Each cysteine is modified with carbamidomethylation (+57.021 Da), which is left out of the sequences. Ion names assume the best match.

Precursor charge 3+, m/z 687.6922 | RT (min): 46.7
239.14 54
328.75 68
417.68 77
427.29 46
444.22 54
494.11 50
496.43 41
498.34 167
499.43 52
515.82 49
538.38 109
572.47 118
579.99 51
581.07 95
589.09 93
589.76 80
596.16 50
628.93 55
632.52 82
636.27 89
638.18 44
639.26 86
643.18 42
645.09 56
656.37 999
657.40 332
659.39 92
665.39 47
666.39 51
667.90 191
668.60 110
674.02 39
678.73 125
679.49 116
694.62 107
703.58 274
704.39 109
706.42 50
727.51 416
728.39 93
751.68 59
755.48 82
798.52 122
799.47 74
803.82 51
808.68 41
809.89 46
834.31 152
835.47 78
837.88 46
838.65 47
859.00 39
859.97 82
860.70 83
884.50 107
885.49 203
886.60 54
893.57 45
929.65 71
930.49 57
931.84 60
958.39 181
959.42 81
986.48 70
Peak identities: 427.29 (y4-NH3), 444.22 (y4), 538.38 (b10^2+), 572.47 (b6-H2O), 589.09 (b11^2+), 632.52 (b12^2+), 656.37 (y6), 657.40 (y6 M+1), 667.90 (b13^2+), 694.62 (b14-H2O^2+), 703.58 (b14^2+), 727.51 (y7), 728.39 (y7 M+1), 798.52 (y8), 799.47 (y8 M+1), 859.97 (b17^2+), 885.49 (y9), 886.60 (y9 M+1), 986.48 (y10)
ID: GQHPGLCLLVTSAAPDTPAR, fairly confident
PTMs: only the fixed ones; Elemental formula: C88H145N27O28S; Calculated monoisotopic mass: 2060.0473 Da; Bond coverage: 7 of 19; Observed mass: 2060.055 Da; Stretches of unproven order: G1-V10, P15-D16, P18-R20

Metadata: Sampled organism(s): Cutibacterium granulosum DSM 20700. Protease used: trypsin. Peptides were fragmented with CID and the spectra were recorded on Orbitrap Fusion Lumos. Expect fragment mass errors of up to 0.5 m/z.